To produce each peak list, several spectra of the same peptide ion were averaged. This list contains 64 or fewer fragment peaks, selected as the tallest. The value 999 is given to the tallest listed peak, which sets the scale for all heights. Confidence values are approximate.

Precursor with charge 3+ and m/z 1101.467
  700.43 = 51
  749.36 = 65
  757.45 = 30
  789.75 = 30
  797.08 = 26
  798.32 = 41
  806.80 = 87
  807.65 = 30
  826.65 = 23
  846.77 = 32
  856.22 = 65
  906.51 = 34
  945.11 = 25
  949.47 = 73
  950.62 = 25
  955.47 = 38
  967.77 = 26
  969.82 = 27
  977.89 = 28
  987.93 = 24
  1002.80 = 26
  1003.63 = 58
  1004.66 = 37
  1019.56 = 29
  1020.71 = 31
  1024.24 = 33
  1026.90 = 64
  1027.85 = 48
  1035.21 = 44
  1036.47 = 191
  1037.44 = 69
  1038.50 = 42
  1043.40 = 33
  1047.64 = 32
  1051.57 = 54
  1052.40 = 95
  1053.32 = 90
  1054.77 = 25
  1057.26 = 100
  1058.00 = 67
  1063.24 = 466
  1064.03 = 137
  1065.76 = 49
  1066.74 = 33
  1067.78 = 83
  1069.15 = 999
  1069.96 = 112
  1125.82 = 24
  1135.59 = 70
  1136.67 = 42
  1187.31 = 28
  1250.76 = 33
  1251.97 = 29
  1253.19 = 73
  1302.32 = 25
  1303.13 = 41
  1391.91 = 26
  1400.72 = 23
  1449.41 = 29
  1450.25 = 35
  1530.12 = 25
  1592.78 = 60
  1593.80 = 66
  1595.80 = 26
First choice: KNVKDDGNNSS(+79.97)ENEVGGNNDVSSLNNDC(+57.02)VK (low, 50%); else KNVKDDGNNS(+79.97)SENEVGGNNDVSSLNNDC(+57.02)VK (low, 45%)
Localization is not certain.
Annotated peaks under the best match: 700.43 is b6, 749.36 is y6, 797.08 is y15^2+, 806.80 is b15-H3PO4^2+ or b14^2+, 949.47 is y8, 950.62 is y8 iso1, 977.89 is b19-H3PO4^2+, 1036.47 is y9, 1037.44 is y9 iso1, 1069.15 is precursor-H3PO4^3+, 1135.59 is y10, 1136.67 is y10 iso1, 1253.19 is y24-H3PO4^2+, 1592.78 is y15

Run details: The specimen is from Plasmodium falciparum. Fragmentation mode: CID. Fragment m/z values are accurate only to about 0.5.